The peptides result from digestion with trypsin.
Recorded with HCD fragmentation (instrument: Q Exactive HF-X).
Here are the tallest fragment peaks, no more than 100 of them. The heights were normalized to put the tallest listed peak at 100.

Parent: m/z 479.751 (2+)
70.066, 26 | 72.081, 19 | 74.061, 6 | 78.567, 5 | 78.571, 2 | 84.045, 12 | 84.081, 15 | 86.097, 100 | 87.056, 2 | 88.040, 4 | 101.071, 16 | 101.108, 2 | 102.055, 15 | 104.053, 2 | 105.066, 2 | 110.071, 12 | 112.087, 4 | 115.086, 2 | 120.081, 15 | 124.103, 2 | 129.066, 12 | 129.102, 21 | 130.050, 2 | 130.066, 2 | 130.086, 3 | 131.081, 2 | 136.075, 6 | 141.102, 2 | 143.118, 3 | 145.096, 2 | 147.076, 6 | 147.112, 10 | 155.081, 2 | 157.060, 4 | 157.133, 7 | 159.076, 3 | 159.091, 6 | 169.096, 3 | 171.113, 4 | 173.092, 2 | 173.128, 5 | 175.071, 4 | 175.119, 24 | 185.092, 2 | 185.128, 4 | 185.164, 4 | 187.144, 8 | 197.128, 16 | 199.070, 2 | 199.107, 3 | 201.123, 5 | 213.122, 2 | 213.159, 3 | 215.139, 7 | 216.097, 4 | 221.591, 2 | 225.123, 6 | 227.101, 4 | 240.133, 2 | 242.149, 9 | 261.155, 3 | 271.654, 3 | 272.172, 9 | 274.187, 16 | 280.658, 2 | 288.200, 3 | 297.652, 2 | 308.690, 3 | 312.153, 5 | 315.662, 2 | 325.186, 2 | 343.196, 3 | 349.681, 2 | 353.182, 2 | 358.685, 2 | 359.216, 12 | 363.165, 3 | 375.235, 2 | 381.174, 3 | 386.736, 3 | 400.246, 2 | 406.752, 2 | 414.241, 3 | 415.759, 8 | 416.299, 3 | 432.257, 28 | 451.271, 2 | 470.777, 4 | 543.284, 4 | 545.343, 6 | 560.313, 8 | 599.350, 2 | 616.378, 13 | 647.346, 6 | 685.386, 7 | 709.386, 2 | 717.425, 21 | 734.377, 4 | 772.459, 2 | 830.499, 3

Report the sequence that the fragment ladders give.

Precursor at m/z 479.751 and 2+, hence neutral mass 957.487 Da.

y series, read from the C-terminus, starting from water plus a proton (19.018):
y1 175.119: +156.101 = R
y2 274.187: +99.068 = V
y3 375.235: +101.048 = T
y4 432.257: +57.022 = G
y5 560.313: +128.056 = Q
y6 647.346: +87.033 = S
y7 734.377: +87.031 = S
Gap from the last y ion to MH+: 224.12 = a gap (residues unknown)

The b ladder begins at 1.007 (a proton) and is read from the N-terminus:
b? 225.123: +224.116 = a gap (residues unknown)
b? 312.153: +87.030 = S

Partial sequence: [224.116 Da]SSQGTVR.

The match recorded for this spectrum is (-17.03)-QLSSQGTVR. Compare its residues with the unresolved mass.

(-17.03)-QL accounts for the 224.116 gap (calc. 224.116).
Calculated mass 957.488 Da; observed 957.487 Da.

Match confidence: secure
Annotation:
86.097  imm L/I
432.257  y4
175.119  y1
72.081  imm V
274.187  y2
197.128  a2
101.071  imm Q
84.045  a1
560.313  y5
647.346  y6
225.123  b2
74.061  imm T
312.153  b3
543.284  y5-NH3
734.377  y7
112.087  imm R-NH3
381.174  b4-H2O
271.654  y5-H2O(2+)
414.241  y4-H2O
375.235  y3
315.662  y6-NH3(2+)
280.658  y5(2+)
358.685  y7-H2O(2+)